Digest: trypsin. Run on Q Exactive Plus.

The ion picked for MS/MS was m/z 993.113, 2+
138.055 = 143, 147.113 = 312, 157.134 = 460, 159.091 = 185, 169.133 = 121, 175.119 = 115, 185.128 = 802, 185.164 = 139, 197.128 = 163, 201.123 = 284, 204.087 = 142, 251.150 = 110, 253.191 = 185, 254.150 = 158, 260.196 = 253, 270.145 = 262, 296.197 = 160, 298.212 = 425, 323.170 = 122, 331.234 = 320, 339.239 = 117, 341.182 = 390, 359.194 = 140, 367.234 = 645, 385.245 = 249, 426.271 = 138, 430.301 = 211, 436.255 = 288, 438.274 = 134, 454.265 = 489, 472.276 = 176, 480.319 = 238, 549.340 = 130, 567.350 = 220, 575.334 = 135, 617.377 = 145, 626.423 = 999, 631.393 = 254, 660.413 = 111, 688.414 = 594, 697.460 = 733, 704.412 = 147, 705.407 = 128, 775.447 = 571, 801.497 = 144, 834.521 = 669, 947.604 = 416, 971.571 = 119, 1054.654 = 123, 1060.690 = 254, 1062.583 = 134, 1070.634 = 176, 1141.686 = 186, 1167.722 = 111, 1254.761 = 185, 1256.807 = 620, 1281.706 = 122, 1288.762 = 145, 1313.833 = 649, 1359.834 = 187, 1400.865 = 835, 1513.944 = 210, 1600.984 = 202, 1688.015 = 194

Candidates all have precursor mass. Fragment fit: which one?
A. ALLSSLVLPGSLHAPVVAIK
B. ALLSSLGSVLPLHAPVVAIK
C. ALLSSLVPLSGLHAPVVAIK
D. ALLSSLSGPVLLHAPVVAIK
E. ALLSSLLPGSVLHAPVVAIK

Answer D: ALLSSLSGPVLLHAPVVAIK.

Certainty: firm
Marked peaks: {"y6": 626.42, "y14": 1400.87, "b2": 185.13, "y7": 697.46, "y8": 834.52, "y13": 1313.83, "b4-H2O": 367.23, "y12": 1256.81, "b5-H2O": 454.27, "a2": 157.13, "b3": 298.21, "y9": 947.60, "internal SGPV": 341.18, "y3": 331.23, "y1": 147.11, "internal LS": 201.12, "internal PVLLHA": 631.39, "y10": 1060.69, "y2": 260.20, "b4": 385.25, "internal PVVAI": 480.32, "b6-H2O": 567.35, "y4": 430.30, "y15": 1513.94, "y16": 1600.98, "y17": 1688.02, "b5": 472.28, "internal PV": 197.13, "internal PVV": 296.20, "internal GPV": 254.15, "b13": 1288.76, "internal PV-CO": 169.13, "internal LH": 251.15}